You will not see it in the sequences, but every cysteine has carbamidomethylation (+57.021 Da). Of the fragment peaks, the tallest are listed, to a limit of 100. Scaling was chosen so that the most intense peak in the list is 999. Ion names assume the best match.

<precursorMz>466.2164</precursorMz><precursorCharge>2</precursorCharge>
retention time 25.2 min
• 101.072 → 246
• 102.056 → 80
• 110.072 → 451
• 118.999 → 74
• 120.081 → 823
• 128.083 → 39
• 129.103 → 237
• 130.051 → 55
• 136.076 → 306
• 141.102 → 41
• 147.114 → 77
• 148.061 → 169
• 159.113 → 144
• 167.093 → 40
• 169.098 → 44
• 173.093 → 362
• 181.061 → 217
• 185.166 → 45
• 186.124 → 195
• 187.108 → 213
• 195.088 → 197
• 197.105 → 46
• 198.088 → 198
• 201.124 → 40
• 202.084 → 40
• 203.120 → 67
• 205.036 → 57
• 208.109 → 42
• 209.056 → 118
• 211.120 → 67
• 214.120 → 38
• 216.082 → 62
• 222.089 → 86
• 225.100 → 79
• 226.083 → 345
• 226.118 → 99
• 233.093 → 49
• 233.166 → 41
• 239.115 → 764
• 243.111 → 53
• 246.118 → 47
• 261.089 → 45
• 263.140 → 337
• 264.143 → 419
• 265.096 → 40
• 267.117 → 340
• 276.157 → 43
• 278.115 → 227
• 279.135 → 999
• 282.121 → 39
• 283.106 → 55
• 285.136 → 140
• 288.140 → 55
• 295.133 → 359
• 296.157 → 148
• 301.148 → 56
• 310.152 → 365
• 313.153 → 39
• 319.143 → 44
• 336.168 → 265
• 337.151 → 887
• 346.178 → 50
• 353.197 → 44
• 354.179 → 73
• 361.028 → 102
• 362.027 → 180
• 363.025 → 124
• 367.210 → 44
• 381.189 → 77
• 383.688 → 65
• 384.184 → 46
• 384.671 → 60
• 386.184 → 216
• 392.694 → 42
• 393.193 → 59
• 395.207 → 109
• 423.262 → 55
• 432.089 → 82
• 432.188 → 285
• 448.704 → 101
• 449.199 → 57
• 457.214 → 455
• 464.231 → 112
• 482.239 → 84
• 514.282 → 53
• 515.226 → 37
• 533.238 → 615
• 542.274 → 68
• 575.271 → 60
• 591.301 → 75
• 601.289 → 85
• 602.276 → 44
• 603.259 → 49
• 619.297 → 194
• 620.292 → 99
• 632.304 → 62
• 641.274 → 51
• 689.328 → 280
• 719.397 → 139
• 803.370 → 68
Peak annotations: y1 = 148.061, y2 = 295.133, y3 = 432.188, y4 = 533.238, y4^2 = 267.117, y5 = 632.304, y6 = 689.328, y7 = 803.370, b2 = 243.111, b7^2 = 392.694, y1-H2O = 130.051, y4-H2O = 515.226, y6-H2O^2 = 336.168, b2-H2O = 225.100, b2-NH3 = 226.083, b3-H2O = 282.121, b3-NH3 = 283.106, b4-H2O = 381.189, b5-H2O = 482.239, b6-H2O = 619.297, b6-H2O^2 = 310.152, b7-H2O^2 = 383.688, b7-NH3^2 = 384.184, a1 = 101.072, prec-H2O^2 = 457.214, int THF = 386.184, int GVTH = 395.207, immonium E = 102.056, immonium H = 110.072, immonium F = 120.081
Hits:
* QNGVTHFE	99%
Elemental formula: C40H58N12O14 | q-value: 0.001 | Measured neutral mass: 930.418 Da | Termini: one end was not made by the enzyme | Residues whose order the peaks leave open: none

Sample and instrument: This sample is of Marchantia polymorpha origin. The enzyme used for digestion was trypsin. The spectra come from Q Exactive, and fragmentation was by HCD.